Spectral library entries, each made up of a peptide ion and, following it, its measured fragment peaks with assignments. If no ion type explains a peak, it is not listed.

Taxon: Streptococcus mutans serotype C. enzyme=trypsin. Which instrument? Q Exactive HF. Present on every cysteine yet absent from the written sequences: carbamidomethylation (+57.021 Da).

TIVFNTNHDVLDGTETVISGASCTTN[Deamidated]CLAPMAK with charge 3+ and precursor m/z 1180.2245
300.1373(12%) (int. APM),
314.2067(9%) (b3),
349.1900(7%) (y3),
446.2421(100%) (y4),
517.2820(22%) (y5),
630.3643(4%) (y6),
755.8660(5%) (b14-NH3^2),
790.3958(2%) (b7),
870.4170(8%) (b16-H2O^2),
879.4211(2%) (b16^2),
879.9193(3%) (b16^2 13C),
905.4175(5%) (y8),
927.4509(5%) (b8),
1006.4738(5%) (y9),
1042.4865(7%) (b9),
1107.4983(6%) (y10),
1141.5608(15%) (b10),
1254.6409(19%) (b11),
1267.5431(8%) (y11),
1354.5834(13%) (y12),
1369.6688(18%) (b12),
1425.6104(6%) (y13),
1482.6407(13%) (y14),
1509.7075(2%) (b14-H2O),
1510.7123(3%) (b14-NH3),
1552.6503(2%) (y15-NH3),
1569.6812(15%) (y15),
1656.7705(7%) (b15),
1682.7526(11%) (y16),
1739.7916(5%) (b16-H2O),
1740.8000(6%) (b16-NH3),
1757.8453(4%) (b16),
1839.8470(5%) (b17-NH3),
1856.9016(7%) (b17),
1969.9545(5%) (b18)
Reliability: 99%